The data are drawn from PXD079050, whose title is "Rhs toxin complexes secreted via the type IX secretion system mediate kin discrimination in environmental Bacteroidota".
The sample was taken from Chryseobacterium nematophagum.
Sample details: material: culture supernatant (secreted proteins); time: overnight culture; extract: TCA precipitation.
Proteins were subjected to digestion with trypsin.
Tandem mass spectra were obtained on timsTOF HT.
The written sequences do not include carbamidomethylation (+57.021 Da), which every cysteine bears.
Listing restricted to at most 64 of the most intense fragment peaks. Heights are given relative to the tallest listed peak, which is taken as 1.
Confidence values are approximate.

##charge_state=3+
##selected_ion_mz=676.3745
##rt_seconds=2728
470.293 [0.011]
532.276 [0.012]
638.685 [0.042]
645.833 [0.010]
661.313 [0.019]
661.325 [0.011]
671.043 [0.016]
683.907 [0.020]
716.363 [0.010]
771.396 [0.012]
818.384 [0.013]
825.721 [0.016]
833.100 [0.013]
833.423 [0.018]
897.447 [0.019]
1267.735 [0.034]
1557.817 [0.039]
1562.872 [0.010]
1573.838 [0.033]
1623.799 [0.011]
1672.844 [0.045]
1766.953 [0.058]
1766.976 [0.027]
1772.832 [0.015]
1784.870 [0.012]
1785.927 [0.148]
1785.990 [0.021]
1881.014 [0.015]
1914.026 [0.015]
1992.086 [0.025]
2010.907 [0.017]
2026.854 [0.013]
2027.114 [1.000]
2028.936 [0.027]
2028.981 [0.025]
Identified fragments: 532.276: y5, 661.313: y6 +E, 897.447: y8 +HV, 1557.817: y13, 1672.844: y14 +D, 1785.927: y15 +I, 1914.026: y16 +K, 470.293: b4, 1267.735: b10, 683.907: b11^2+ +V, 1766.953: b15, 1881.014: b16 +N, 2027.114: precursor
Ranked matches: {"IKIDFRPFIHVEGVDNK": "99%"}
Mods: none; Formula: C94H147N25O25; Calculated monoisotopic mass: 2026.1000 Da; Precursor mass error: +0.8 ppm; Share of listed intensity explained: 78%; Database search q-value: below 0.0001; Source protein: Uroporphyrinogen-III synthase (D1631_02310, A0A3M7TLA0); Residues: 28-44; Organism: Chryseobacterium nematophagum; Residues the ladder does not order: F5-I9, G13-D15